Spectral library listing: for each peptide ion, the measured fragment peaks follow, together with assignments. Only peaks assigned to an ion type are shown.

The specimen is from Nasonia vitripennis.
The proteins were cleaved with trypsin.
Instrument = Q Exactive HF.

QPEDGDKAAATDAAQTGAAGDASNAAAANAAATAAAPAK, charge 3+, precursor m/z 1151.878
315.202 82 y3
386.239 32 y4
452.176 10 b4-H2O
457.279 18 y5
528.315 17 y6
625.203 8 b6-NH3
627.267 9 b13-NH3 2+
700.402 26 y8
726.321 8 b15-H2O 2+
771.436 37 y9
777.340 10 b16-NH3 2+
824.339 15 b8-NH3
841.371 16 b8
842.480 24 y10
895.379 27 b9-NH3
912.405 10 b9
956.516 60 y11
962.416 11 b21-H2O 2+
966.418 19 b10-NH3
983.439 9 b10
998.432 9 b22-NH3 2+
1027.552 86 y12
1067.460 10 b11-NH3
1098.592 94 y13
1134.488 26 b25-NH3 2+
1145.869 19 p-H2O 3+
1169.628 100 y14
1181.513 9 b12-H2O
1182.496 23 b12-NH3
1240.666 46 y15
1253.534 15 b13-NH3
1323.576 9 b14-H2O
1324.570 27 b14-NH3
1341.592 14 b14
1354.706 39 y16
1441.734 54 y17
1452.627 25 b15-NH3
1469.645 9 b15
1512.776 30 y18
1553.675 14 b16-NH3
1627.795 17 y19
1681.720 10 b18-NH3
1684.821 55 y20
1752.768 14 b19-NH3
1755.857 27 y21
1826.898 8 y22
1883.929 16 y23
1984.968 12 y24
Estimated confidence: 0.99